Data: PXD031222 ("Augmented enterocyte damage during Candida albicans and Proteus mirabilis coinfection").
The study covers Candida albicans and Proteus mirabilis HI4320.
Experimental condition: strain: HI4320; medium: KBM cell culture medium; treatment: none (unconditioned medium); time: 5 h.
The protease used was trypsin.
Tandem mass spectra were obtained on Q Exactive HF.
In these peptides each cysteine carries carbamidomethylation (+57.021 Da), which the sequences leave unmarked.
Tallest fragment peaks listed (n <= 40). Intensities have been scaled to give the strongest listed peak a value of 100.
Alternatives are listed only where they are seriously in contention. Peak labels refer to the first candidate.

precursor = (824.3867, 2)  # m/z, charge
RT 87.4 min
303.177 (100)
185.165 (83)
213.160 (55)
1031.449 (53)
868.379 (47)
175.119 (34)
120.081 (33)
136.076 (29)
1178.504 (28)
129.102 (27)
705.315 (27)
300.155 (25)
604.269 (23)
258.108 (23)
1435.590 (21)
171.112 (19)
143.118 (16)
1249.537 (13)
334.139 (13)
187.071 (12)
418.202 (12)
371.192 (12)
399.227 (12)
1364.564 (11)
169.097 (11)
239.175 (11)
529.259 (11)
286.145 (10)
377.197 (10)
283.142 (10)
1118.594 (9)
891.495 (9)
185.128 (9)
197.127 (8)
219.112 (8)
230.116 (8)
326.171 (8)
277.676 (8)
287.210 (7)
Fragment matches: 175.119 (y1 +R), 303.177 (y3 +GA), 418.202 (y4 +D), 604.269 (y6 +GE), 705.315 (y7 +T), 868.379 (y8 +Y), 1031.449 (y9 +Y), 1178.504 (y10 +F), 1249.537 (y11 +A), 1364.564 (y12 +D), 1435.590 (y13 +A), 213.160 (b2 +VL), 399.227 (b4 +AD), 286.145 (y3-NH3), 185.165 (a2), 185.128 (internal-LA), 187.071 (internal-AD), 219.112 (internal-AF), 258.108 (internal-ADA), 300.155 (internal-LAD), 334.139 (internal-DAF), 371.192 (internal-LADA), 120.081 (Imm-F), 136.076 (Imm-Y)
Rank 1: VLADAFYYTGEDGAR - 99%
Formula: C74H106N18O25 | Calculated mass: 1646.7577 Da | Precursor mass error: +0.7 ppm | Explained intensity: 80% | Bonds covered: 11 of 14 | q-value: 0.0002 | Neutral mass: 1646.759 Da | Order taken from the database: V1-L2, G10-E11, G13-A14